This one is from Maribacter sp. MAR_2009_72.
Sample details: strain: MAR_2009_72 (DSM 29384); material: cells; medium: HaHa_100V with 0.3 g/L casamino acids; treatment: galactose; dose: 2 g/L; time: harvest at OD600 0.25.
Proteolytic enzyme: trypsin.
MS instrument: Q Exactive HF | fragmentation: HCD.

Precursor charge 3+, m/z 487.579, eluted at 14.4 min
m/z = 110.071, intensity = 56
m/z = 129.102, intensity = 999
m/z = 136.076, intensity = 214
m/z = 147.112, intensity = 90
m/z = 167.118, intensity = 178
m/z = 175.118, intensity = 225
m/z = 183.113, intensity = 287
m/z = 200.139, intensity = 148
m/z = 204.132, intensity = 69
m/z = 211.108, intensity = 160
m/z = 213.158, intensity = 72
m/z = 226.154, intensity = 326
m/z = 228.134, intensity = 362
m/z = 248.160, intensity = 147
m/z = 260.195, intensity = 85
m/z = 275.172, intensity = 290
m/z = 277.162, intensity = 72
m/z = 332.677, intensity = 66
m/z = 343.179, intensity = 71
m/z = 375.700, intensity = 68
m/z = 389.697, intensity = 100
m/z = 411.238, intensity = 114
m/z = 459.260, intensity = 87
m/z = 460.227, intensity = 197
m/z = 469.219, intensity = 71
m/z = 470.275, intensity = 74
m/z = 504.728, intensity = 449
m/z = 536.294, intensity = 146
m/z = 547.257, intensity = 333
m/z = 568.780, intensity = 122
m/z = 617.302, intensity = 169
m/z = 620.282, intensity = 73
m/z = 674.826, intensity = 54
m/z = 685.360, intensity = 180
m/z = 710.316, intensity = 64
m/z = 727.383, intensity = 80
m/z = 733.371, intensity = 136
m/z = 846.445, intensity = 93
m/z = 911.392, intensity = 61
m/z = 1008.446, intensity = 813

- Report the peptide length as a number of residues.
  14 residues long.

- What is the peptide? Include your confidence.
  LNPKPGGSYSGNNR
Confidence: almost certain, 99%

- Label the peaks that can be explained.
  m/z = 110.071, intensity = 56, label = n/a
m/z = 129.102, intensity = 999, label = n/a
m/z = 136.076, intensity = 214, label = imm(Y)
m/z = 147.112, intensity = 90, label = n/a
m/z = 167.118, intensity = 178, label = n/a
m/z = 175.118, intensity = 225, label = y1
m/z = 183.113, intensity = 287, label = n/a
m/z = 200.139, intensity = 148, label = a2
m/z = 204.132, intensity = 69, label = n/a
m/z = 211.108, intensity = 160, label = b2-NH3
m/z = 213.158, intensity = 72, label = n/a
m/z = 226.154, intensity = 326, label = internal-PK
m/z = 228.134, intensity = 362, label = b2
m/z = 248.160, intensity = 147, label = n/a
m/z = 260.195, intensity = 85, label = n/a
m/z = 275.172, intensity = 290, label = n/a
m/z = 277.162, intensity = 72, label = n/a
m/z = 332.677, intensity = 66, label = n/a
m/z = 343.179, intensity = 71, label = n/a
m/z = 375.700, intensity = 68, label = n/a
m/z = 389.697, intensity = 100, label = n/a
m/z = 411.238, intensity = 114, label = n/a
m/z = 459.260, intensity = 87, label = n/a
m/z = 460.227, intensity = 197, label = y4
m/z = 469.219, intensity = 71, label = n/a
m/z = 470.275, intensity = 74, label = n/a
m/z = 504.728, intensity = 449, label = y10++
m/z = 536.294, intensity = 146, label = n/a
m/z = 547.257, intensity = 333, label = y5
m/z = 568.780, intensity = 122, label = y11++
m/z = 617.302, intensity = 169, label = y12++
m/z = 620.282, intensity = 73, label = n/a
m/z = 674.826, intensity = 54, label = n/a
m/z = 685.360, intensity = 180, label = n/a
m/z = 710.316, intensity = 64, label = y6
m/z = 727.383, intensity = 80, label = n/a
m/z = 733.371, intensity = 136, label = n/a
m/z = 846.445, intensity = 93, label = n/a
m/z = 911.392, intensity = 61, label = y9
m/z = 1008.446, intensity = 813, label = y10

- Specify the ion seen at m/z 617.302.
  m/z 617.302: y12++, the last 12 residues (PKPGGSYSGNNR), charge 2+.

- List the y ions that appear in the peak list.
  y1, y4, y5, y6, y9, y10, y11 and y12.

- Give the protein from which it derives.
  RNA polymerase sigma-54 factor (SAMN05192540_1713, A0A1H4MRE8, Maribacter dokdonensis), residues 254 to 267; number of other genes with the same peptide: 1.